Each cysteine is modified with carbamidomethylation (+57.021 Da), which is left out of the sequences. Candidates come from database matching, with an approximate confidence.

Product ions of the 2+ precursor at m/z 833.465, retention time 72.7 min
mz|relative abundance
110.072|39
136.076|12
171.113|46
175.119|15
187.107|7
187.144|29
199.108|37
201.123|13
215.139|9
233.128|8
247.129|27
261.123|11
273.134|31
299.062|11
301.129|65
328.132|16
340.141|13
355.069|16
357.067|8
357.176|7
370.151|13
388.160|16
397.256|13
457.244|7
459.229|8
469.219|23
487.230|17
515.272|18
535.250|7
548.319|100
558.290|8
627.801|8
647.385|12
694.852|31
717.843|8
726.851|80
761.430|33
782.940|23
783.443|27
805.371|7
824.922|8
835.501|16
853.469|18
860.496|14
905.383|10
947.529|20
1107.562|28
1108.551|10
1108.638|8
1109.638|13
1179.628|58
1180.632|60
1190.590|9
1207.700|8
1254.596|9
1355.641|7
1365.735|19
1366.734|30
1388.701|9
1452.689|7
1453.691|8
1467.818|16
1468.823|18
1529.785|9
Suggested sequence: TPPYVTATPEVIHLK 90%
Elemental formula: C78H124N18O22
Backbone bonds with an ion: 6 of 14
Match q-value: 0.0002
Protein match: Protein phosphatase 2C/pyruvate dehydrogenase (Lipoamide) phosphatase (A0A0F7SMB2)
Organism: Phaffia rhodozyma
Measured neutral mass: 1664.915 Da
Labelled peaks:
397.26	y3
835.50	y7
1108.64	y10
1207.70	y11
1467.82	y13
782.94	y14++
199.11	b2
459.23	b4
558.29	b5
1388.70	b13-H2O
171.11	a2
457.24	internal PPYV
110.07	Imm-H
136.08	Imm-Y
783.44	y14++ iso1
1468.82	y13 iso1

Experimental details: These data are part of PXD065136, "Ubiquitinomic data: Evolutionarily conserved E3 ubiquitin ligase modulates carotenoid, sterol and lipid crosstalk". This one is from Phaffia rhodozyma. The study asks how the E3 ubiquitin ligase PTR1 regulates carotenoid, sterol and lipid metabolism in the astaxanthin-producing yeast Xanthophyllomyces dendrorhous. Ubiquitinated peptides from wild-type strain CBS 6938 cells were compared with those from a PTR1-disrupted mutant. Experimental condition: strain: CBS 6938; material: cells; time: 12 h culture; extract: K-ε-GG ubiquitin remnant peptide enrichment. The enzyme used for digestion was trypsin. Spectra from Q Exactive HF-X, fragmentation method HCD.